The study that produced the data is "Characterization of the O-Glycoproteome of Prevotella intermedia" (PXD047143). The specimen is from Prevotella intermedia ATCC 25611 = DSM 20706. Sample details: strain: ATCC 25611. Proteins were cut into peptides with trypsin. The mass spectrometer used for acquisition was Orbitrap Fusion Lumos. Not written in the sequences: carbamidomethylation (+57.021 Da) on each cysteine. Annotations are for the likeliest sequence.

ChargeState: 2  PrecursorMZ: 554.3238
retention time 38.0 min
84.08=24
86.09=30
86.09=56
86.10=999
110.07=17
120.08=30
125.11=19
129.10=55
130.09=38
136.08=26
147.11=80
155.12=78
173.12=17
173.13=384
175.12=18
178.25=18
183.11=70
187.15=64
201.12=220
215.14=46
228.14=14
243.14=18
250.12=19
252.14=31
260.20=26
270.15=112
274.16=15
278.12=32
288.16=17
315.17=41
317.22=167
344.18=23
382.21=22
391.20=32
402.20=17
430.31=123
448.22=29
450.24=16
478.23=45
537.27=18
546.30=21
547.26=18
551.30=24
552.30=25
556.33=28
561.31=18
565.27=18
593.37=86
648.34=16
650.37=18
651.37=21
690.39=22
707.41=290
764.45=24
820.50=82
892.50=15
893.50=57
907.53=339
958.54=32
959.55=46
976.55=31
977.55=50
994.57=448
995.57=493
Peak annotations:
  147.11 y1 +K
  260.20 y2 +L
  317.22 y3 +G
  430.31 y4 +L
  593.37 y5 +Y
  707.41 y6 +N
  820.50 y7 +I
  907.53 y8 +S
  994.57 y9 +S
  201.12 b2 +IS
  288.16 b3 +S
  129.10 y1-H2O
  130.09 y1-NH3
  690.39 y6-NH3
  976.55 y9-H2O
  183.11 b2-H2O
  270.15 b3-H2O
  173.13 a2
  228.14 internal IN
  250.12 internal NY-CO
  278.12 internal NY
  315.17 internal SIN
  391.20 internal INY
  402.20 internal SSIN
  448.22 internal NYLG
  478.23 internal SINY
  84.08 imm(K-NH3)
  86.10 imm(L/I)
  136.08 imm(Y)
  995.57 y9 13C
Proposed sequence: ISSINYLGLK (0.50); or ISSINYIGLK (0.50)
Observed mass: 1106.633 Da